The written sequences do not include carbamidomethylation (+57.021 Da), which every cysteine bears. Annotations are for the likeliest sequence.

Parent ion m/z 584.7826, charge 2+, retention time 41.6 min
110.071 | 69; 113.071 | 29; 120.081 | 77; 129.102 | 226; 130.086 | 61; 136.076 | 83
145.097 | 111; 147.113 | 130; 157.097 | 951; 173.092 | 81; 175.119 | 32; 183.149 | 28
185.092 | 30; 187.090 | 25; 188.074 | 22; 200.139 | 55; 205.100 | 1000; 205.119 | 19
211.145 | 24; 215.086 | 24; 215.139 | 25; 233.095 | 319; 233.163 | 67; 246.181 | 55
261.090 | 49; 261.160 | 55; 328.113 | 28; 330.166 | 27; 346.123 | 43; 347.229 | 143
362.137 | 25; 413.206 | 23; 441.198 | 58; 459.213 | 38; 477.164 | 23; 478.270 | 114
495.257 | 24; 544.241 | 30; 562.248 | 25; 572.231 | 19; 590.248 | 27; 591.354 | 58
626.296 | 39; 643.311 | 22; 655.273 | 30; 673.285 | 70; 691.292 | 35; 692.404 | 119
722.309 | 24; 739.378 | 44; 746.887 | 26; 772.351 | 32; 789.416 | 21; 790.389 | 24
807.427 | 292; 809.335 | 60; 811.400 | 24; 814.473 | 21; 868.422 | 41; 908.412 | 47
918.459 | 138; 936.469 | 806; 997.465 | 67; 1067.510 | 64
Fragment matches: {"y1 +K": 147.11, "y2 +V": 246.18, "y3 +T": 347.23, "y4 +M": 478.27, "y5 +L": 591.35, "y6 +T": 692.40, "y7 +D": 807.43, "y8 +E": 936.47, "y9 +M": 1067.51, "b2 +TM": 233.10, "b3 +E": 362.14, "b4 +D": 477.16, "b6 +TL": 691.29, "y1-H2O": 129.10, "y1-NH3": 130.09, "y7-H2O": 789.42, "y8-H2O": 918.46, "b2-H2O": 215.09, "b6-H2O": 673.29, "a2": 205.10, "internal-TL": 215.14, "internal-ME": 261.09, "internal-EDT-H2O": 328.11, "internal-DTL": 330.17, "internal-EDT": 346.12}
Top candidate: TMEDTLMTVK
Assignment confidence: confident
Modified residues: none
Formula: C48H85N11O18S2
Matched intensity: 61%
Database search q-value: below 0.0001

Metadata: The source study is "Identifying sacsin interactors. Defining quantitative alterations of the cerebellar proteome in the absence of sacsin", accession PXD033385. Species in the dataset: Homo sapiens and Mus musculus. Proteins were proteolysed with trypsin. Which fragmentation method? HCD.